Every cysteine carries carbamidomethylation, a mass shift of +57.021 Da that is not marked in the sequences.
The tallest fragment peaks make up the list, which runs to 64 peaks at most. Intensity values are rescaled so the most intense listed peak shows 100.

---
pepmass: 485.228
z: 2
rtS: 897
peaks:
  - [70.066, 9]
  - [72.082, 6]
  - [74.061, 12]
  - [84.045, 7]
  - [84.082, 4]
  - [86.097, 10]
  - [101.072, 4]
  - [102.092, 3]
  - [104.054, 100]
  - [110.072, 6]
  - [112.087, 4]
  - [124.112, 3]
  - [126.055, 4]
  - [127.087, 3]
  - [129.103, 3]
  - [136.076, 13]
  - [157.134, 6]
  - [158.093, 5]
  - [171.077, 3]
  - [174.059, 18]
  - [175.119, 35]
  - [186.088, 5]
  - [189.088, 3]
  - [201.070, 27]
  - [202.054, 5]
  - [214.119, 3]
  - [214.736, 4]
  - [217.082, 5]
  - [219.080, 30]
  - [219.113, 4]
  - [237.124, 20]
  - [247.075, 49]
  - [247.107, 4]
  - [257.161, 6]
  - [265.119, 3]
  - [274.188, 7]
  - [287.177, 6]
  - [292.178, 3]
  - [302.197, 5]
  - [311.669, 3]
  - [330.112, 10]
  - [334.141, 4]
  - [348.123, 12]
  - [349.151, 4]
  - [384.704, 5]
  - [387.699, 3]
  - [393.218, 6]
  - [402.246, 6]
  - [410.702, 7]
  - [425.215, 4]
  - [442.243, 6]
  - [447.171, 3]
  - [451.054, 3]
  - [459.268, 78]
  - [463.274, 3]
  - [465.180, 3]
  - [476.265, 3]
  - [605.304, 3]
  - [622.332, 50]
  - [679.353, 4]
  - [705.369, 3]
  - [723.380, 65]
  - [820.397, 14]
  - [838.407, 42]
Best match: MDTYGQVR, 0.99
Chemical formula: C40H64N12O14S; Calculated monoisotopic mass: 968.4386 Da; Intensity explained: 79%; Source protein: Putative Aminomethyltransferase (NITINOP_1918, A0A0S4KUS6); Residues: 275-282; Order not fixed by the main ion series: none
Peaks accounted for:
72.08 imm. V
74.06 imm. T
84.05 imm. Q-17
101.07 imm. Q
104.05 imm. M
112.09 imm. R-17
136.08 imm. Y
158.09 y(1)-17
175.12 y(1)
186.09 internal GQ
189.09 internal DT-28
217.08 internal DT
219.08 a(2)
237.12 internal TY-28
247.08 b(2)
247.11 internal TY-18
257.16 y(2)-17
265.12 internal TY
274.19 y(2)
311.67 y(5)(2+)
330.11 b(3)-18
348.12 b(3)
349.15 internal YGQ
402.25 y(3)
410.70 y(7)-18(2+)
442.24 y(4)-17
459.27 y(4)
605.30 y(5)-17
622.33 y(5)
705.37 y(6)-18
723.38 y(6)
820.40 y(7)-18
838.41 y(7)

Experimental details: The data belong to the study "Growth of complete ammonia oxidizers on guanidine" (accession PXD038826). The sample comes from Candidatus Nitrospira inopinata. Digestion: trypsin. Acquired on Q Exactive HF with HCD.